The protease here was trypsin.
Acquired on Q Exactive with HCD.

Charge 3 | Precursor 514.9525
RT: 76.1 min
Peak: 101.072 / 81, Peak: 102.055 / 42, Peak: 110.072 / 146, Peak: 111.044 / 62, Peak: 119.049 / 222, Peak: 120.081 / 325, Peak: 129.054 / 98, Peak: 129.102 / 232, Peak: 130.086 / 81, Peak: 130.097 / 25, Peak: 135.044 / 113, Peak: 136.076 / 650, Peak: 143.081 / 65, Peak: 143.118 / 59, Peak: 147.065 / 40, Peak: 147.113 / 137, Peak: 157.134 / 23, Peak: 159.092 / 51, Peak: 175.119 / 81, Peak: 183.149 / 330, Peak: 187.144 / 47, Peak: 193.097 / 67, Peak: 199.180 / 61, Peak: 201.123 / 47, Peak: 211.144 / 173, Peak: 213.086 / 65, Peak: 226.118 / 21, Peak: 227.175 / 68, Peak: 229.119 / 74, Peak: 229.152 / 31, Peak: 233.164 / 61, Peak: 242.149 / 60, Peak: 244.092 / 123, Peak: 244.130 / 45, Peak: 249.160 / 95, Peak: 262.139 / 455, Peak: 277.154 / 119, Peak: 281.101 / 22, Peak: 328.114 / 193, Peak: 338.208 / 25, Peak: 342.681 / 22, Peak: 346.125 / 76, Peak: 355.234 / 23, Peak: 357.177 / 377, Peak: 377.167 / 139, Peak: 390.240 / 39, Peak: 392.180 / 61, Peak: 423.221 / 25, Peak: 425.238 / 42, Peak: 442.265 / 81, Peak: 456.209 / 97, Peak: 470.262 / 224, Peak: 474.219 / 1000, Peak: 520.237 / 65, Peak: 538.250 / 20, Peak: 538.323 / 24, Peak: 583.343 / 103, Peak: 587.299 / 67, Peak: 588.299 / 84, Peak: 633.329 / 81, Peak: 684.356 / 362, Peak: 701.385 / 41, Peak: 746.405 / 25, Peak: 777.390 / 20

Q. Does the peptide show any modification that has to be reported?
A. No modifications to list.

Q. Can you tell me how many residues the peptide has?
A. The peptide has 13 residues.

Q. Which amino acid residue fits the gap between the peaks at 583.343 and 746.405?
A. The difference is 163.062, which corresponds to tyrosine (Y), residue mass 163.063.

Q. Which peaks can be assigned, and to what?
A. y1 +K = 147.113 | y2 +D = 262.139 | y3 +D = 377.167 | y4 +P = 474.219 | y5 +L = 587.299 | y6 +P = 684.356 | y6²⁺ = 342.681 | b2 +LD = 229.119 | b3 +Q = 357.177 | b4 +L = 470.262 | b5 +I = 583.343 | b6 +Y = 746.405 | y1-H2O = 129.102 | y1-NH3 = 130.086 | y2-H2O = 244.130 | y4-H2O = 456.209 | a2 = 201.123 | a4 = 442.265 | internal IP-CO = 183.149 | internal LI-CO = 199.180 | internal IP = 211.144 | internal PD = 213.086 | internal LI = 227.175 | internal QL = 242.149 | internal DQ = 244.092 | internal IY-CO = 249.160 | internal IY = 277.154 | internal PDD = 328.114 | internal QLI = 355.234 | internal LIY = 390.240 | internal PLPD = 423.221 | internal PLPDD = 538.250 | Q immonium = 101.072 | Y immonium = 136.076

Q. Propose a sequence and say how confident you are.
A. LDQLIYIPLPDDK (99%)

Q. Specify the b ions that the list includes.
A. b2, b3, b4, b5 and b6.